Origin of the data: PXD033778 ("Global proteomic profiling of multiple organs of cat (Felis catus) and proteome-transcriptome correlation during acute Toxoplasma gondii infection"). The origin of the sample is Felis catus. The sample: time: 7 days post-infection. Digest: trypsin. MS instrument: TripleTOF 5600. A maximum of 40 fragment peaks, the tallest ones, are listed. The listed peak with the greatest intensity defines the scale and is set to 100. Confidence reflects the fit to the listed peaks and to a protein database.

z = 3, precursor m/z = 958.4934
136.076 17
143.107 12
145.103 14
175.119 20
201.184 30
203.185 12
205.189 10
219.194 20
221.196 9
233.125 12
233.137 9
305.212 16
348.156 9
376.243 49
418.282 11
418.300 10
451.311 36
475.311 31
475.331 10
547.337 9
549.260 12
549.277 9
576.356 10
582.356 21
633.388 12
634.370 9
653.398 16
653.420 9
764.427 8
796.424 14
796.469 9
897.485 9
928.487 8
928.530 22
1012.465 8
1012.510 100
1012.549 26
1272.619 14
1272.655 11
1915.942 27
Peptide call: [+304.2054]-AVTGYTDPYSGDTISLFQAMK[+304.2054] (0.99)
Modified residues: an iTRAQ 8-plex tag on the N-terminus and an iTRAQ 8-plex tag on K21; Precursor mass error: -6.8 ppm; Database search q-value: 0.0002; From protein: Plectin (PYGM, A0ABI7VTX6); Species: Felis catus; Precursor neutral mass: 2872.458 Da; Order not fixed by the main ion series: Y5-T6, P8-Y9, S10-Q18
Identified fragments: [(451.311, "y(1)"), (582.356, "y(2)"), (653.398, "y(3)"), (376.243, "b(1)"), (475.311, "b(2)"), (576.356, "b(3)"), (633.388, "b(4)"), (897.485, "b(6)"), (1012.510, "b(7)"), (1272.619, "b(9)"), (764.427, "y(4)-NH3"), (136.076, "imm Y")]